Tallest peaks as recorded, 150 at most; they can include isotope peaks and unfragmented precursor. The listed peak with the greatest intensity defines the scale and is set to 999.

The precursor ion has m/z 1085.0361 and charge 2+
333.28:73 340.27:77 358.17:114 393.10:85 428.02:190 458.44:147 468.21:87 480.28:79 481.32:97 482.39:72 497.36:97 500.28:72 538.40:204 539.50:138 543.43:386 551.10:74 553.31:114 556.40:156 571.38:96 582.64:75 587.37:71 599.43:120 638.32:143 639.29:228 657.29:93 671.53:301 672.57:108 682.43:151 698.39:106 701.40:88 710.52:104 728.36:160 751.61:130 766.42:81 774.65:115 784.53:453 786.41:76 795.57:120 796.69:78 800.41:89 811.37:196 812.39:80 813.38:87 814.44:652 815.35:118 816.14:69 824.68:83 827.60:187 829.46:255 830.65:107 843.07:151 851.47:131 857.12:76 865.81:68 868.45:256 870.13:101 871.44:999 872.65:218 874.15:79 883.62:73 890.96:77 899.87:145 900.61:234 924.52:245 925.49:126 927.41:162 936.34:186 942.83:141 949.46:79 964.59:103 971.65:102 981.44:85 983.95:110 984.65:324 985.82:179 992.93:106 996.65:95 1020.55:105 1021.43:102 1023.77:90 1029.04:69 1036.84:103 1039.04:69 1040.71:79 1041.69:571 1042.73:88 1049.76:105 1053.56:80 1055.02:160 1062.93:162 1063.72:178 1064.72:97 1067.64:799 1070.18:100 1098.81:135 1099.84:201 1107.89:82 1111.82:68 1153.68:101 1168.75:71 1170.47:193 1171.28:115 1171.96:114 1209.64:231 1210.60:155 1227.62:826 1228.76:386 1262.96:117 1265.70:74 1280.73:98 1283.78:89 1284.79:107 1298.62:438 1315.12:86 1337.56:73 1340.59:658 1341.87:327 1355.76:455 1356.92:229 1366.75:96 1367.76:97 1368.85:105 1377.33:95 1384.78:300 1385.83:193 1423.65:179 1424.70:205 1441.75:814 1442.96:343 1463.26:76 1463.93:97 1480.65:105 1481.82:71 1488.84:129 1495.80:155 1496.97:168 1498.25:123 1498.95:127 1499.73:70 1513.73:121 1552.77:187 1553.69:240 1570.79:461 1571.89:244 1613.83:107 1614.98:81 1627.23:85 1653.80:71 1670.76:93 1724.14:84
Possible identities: {"AGIEDIETLENLSLDQH[+57.0215]SK": "70%", "other": "30%"}
Measured neutral mass: 2168.058 Da
Labelled peaks:
ion	m/z
b5-H2O	468.21
y4	556.40
a6	571.38
b6	599.43
b7	728.36
y6-H2O	766.42
y6	784.53
b8-H2O	811.37
b8-H2O iso1	812.39
b8	829.46
b8 iso1	830.65
y7	871.44
y15-H2O²⁺	890.96
b9-H2O	924.52
b9-H2O iso1	925.49
y16²⁺	964.59
y8	984.65
y8 iso1	985.82
y18-H2O²⁺	1040.71
y18²⁺	1049.76
b10-H2O	1053.56
y10-H2O	1209.64
y10	1227.62
y10 iso1	1228.76
b12-H2O	1280.73
b12	1298.62
y11	1340.59
b13-H2O	1367.76
y12-NH3	1424.70
y12	1441.75
y13-H2O	1552.77
y13	1570.79
y13 iso1	1571.89
b15	1613.83
b15 iso1	1614.98

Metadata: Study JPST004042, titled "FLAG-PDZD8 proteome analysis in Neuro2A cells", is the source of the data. Organism(s): Mus musculus. Recorded for this sample: strain: Neuro2A; material: cells; extract: anti-FLAG immunoprecipitate, SDS-PAGE separated. Proteins were subjected to digestion with trypsin. MS used: LTQ Orbitrap. Fragment tolerance: 0.5 m/z.